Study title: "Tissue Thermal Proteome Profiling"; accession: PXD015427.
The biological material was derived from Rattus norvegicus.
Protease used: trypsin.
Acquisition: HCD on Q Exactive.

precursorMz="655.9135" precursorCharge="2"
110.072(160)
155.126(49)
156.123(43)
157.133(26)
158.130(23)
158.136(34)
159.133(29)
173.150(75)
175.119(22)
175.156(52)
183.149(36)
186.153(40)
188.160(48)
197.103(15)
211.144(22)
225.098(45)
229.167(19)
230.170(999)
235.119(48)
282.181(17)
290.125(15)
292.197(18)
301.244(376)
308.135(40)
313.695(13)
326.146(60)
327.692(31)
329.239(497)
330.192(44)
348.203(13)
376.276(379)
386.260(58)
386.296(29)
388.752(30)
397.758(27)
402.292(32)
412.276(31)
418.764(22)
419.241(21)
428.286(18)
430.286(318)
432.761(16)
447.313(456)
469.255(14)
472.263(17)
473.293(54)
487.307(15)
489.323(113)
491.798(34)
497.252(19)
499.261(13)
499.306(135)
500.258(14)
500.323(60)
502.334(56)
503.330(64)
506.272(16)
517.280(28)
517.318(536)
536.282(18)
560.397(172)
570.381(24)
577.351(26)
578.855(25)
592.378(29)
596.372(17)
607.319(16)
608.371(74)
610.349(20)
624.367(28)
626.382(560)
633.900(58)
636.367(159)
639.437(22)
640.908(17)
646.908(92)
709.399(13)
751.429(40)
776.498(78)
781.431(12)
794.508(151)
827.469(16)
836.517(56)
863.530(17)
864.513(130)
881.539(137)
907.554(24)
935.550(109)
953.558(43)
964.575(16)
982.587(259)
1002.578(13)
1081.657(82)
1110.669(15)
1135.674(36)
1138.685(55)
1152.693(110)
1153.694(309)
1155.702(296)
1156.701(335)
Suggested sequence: (tmt)-VTSHPLAK(tmt)
How sure: 99%
Monoisotopic mass: 1309.8124 Da | Precursor error: +0.1 ppm | Explained intensity: 63% | Bonds covered: 7 of 7 | Organism: Rattus norvegicus | Precursor neutral mass: 1309.812 Da | Residues whose order the peaks leave open: none
Peak identities: tag ion at 230.170, b3 at 517.318, b1 at 329.239, y2 at 447.313, y1 at 376.276, a1 at 301.244, b2 at 430.286, y7 at 982.587, y3 at 560.397, imm H at 110.072, b4-H2O at 636.367, y5 at 794.508, y6 at 881.539, b3-H2O at 499.306, b6 at 864.513, a3 at 489.323, b7 at 935.550, prec-H2O²⁺ at 646.908, int(TSH) at 326.146, a6 at 836.517, int(HP) at 235.119, int(SH) at 225.098, int(TSH-H2O) at 308.135, b5 at 751.429, int(PL-CO) at 183.149, y7²⁺ at 491.798, a2 at 402.292, b4²⁺ at 327.692, b2-H2O at 412.276, y5²⁺ at 397.758, a7 at 907.554, y4-H2O at 639.437, int(PL) at 211.144, int(HPLA) at 419.241, int(PLA) at 282.181, y6-H2O at 863.530, y7-H2O at 964.575, b6²⁺ at 432.761, int(SH-CO) at 197.103, int(HPL) at 348.203